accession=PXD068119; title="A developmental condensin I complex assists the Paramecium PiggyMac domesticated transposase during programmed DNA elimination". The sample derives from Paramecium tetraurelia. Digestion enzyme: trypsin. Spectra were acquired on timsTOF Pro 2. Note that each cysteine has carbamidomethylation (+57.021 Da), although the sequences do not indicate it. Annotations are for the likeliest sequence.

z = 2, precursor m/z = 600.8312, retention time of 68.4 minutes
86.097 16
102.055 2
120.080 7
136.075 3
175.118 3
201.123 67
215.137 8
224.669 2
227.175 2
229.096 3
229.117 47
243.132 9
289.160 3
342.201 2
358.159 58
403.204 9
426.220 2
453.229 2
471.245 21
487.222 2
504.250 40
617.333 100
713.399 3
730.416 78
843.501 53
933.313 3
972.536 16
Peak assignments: y1 175.118 | y2 289.160 | y3 403.204 | y4 504.250 | y5 617.333 | y6 730.416 | y7 843.501 | y8 972.536 | b2 229.117 | b3 358.159 | b4 471.245 | y4-NH3 487.222 | b4-H2O 453.229 | a2 201.123 | internal LT 215.137 | internal LL 227.175 | internal LE 243.132 | imm L/I 86.097 | imm E 102.055
Assignment: DLELLLTNNR, probability 99%
PTMs: none
Molecular formula: C51H89N15O18
Monoisotopic mass: 1199.6510 Da
Precursor mass error: -2.6 ppm
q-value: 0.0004
Observed mass: 1199.648 Da